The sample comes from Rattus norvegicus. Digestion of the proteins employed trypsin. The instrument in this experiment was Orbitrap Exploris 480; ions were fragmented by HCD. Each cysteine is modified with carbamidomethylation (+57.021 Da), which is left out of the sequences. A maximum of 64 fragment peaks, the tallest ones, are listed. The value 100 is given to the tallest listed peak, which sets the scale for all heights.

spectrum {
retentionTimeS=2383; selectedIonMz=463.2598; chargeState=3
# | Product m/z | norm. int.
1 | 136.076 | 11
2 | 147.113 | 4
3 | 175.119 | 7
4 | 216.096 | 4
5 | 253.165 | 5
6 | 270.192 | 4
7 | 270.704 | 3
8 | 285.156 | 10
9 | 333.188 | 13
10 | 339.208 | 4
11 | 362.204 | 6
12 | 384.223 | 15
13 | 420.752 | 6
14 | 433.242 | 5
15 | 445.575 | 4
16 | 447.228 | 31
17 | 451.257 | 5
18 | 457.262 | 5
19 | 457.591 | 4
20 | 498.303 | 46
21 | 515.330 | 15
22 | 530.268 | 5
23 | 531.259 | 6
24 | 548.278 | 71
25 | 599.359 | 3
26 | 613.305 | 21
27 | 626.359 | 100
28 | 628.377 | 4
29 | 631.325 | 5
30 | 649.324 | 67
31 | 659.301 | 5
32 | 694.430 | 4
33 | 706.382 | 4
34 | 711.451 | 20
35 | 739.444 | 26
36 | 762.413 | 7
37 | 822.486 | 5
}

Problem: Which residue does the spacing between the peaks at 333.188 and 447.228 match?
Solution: The interval measures 114.040 and matches asparagine (N), residue mass 114.043.

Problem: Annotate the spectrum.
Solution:
y1: 175.119
y3: 333.188
y4: 447.228
y5: 548.278
y6: 649.324
y7: 762.413
b2: 270.192
b4: 498.303
b5: 626.359
b6: 739.444
b7(2+): 420.752
y5-H2O: 530.268
y5-NH3: 531.259
b2-NH3: 253.165
b7-H2O: 822.486
a6: 711.451
precursor-H2O(3+): 457.262
internal-TN: 216.096

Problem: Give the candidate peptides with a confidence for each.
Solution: LRLDQLTTNSAR (0.99)

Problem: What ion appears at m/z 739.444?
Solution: m/z 739.444, ion b6, the first 6 residues (LRLDQL), charge 1+.